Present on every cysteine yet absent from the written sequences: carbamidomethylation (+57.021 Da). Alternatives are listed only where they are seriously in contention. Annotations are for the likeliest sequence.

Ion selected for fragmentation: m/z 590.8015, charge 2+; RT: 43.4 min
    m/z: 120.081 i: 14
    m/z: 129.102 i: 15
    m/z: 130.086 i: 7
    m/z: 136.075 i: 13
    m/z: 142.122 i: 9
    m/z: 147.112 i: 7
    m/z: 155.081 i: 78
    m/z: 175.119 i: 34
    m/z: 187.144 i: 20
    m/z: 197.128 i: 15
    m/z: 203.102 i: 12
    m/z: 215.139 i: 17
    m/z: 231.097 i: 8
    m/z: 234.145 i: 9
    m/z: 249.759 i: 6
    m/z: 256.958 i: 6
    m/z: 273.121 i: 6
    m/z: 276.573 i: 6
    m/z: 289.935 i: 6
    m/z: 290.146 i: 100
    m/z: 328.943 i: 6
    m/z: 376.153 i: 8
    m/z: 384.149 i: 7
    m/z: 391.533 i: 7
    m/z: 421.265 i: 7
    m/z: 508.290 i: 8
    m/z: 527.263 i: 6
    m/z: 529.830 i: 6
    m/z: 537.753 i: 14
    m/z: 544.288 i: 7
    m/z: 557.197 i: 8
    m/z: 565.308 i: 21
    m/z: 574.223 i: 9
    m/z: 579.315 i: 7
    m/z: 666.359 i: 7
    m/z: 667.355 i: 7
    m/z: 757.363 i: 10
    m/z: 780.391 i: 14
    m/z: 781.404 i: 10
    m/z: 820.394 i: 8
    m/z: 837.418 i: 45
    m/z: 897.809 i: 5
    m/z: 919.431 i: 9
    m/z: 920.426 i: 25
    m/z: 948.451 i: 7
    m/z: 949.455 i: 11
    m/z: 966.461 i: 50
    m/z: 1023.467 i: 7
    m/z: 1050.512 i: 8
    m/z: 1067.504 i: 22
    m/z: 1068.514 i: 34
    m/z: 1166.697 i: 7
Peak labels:
- y9, 966.461
- y8, 837.418
- y1, 175.119
- y10, 1067.504
- y5, 565.308
- a2, 187.144
- b2, 215.139
- b2-18, 197.128
- Imm-F, 120.081
- y7, 780.391
- y8-17, 820.394
- y4, 508.290
- y6, 666.359
- y9-18, 948.451
- int. GNT, 273.121
Ranking:
  ITEGNTGSVFR, probability 99%
PTMs: none | Monoisotopic mass: 1179.5884 Da | Backbone bonds with an ion: 8 of 10 | Protein's organism: Mus musculus | Measured neutral mass: 1179.588 Da | Order taken from the database: S8-F10

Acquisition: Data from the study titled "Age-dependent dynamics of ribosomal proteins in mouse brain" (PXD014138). This one is from Mus musculus. Ribosome-enriched fractions briefly run into 1D SDS gel, reduced (DTT), alkylated (iodoacetamide), in-gel trypsin digested; nano-LC on 500 mm x 75 µm C18 column (Ultimate 3000) with Orbitrap Fusion, DDA and DIA acquisition. Proteolysis: trypsin. The instrument in this experiment was Orbitrap Fusion.